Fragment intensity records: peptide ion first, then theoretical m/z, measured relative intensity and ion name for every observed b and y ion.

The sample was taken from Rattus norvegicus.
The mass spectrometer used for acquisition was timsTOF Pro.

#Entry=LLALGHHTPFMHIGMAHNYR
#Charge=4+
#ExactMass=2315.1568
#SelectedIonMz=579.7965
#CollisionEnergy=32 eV
Product m/z  Relative  annotation
227.175  46  b2
396.185  77  y6²⁺
422.245  87  b8²⁺
424.695  54  y7²⁺
452.225  30  y3
481.237  31  y8²⁺
549.767  63  y9²⁺
589.284  73  y4
615.287  84  y10²⁺
660.321  76  y5
688.821  47  y11²⁺
737.348  38  y12²⁺
742.436  43  b7
787.871  55  y13²⁺
791.362  46  y6
848.383  100  y7
856.401  6  y14²⁺
924.930  70  y15²⁺
953.441  40  y16²⁺
961.467  33  y8
1098.526  24  y9
1473.688  23  y12
1574.735  8  y13
END

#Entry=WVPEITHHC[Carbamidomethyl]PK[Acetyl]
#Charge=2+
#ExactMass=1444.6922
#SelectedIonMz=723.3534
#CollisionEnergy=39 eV
Product m/z  Relative  annotation
189.123  49  y1
286.155  75  b2
286.176  40  y2
446.207  41  y3
583.266  49  y4
720.325  25  y5
821.372  25  y6
934.456  29  y7
1000.500  20  b8
1063.499  50  y8
1160.531  84  b9
1160.552  100  y9
1259.620  16  y10
END

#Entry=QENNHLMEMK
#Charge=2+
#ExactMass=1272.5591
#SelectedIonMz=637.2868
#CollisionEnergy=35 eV
Product m/z  Relative  annotation
278.153  84  y2
538.236  68  y4
651.320  64  y5
736.337  100  b6
788.379  30  y6
867.378  78  b7
1016.465  72  y8
END

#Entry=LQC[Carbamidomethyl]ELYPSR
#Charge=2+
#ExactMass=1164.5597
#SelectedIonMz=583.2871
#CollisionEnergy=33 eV
Product m/z  Relative  annotation
242.150  100  b2
359.204  26  y3
522.267  66  y4
531.223  40  b4
635.351  49  y5
764.394  62  y6
807.371  24  b6
904.423  49  b7
924.424  69  y7
END

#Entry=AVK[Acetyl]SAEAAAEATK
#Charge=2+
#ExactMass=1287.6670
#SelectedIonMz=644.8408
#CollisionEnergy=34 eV
Product m/z  Relative  annotation
248.160  15  y2
319.198  8  y3
341.218  54  b3
428.250  13  b4
448.240  19  y4
499.287  10  b5
519.277  11  y5
590.314  51  y6
628.330  17  b6
661.352  48  y7
699.367  9  b7
770.404  7  b8
790.394  40  y8
841.441  1  b9
861.431  59  y9
948.463  100  y10
970.484  1  b10
1041.521  7  b11
1118.569  28  y11
1217.637  1  y12
END

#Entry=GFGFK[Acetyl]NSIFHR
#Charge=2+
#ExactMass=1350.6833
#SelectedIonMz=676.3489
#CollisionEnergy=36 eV
Product m/z  Relative  annotation
262.119  6  b3
312.178  52  y2
459.246  81  y3
572.330  57  y4
579.293  51  b5
659.362  54  y5
693.336  55  b6
773.405  100  y6
943.511  51  y7
1090.579  6  y8
1147.601  32  y9
1177.579  46  b10
END

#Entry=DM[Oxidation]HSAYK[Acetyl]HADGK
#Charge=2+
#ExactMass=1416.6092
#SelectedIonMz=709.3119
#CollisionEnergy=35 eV
Product m/z  Relative  annotation
204.134  95  y2
263.070  100  b2
319.161  76  y3
390.198  53  y4
400.129  60  b3
487.161  60  b4
527.257  78  y5
558.198  41  b5
697.363  32  y6
721.261  44  b6
860.426  51  y7
891.367  46  b7
931.463  16  y8
1018.495  57  y9
1028.425  83  b8
1155.554  95  y10
1214.490  42  b10
END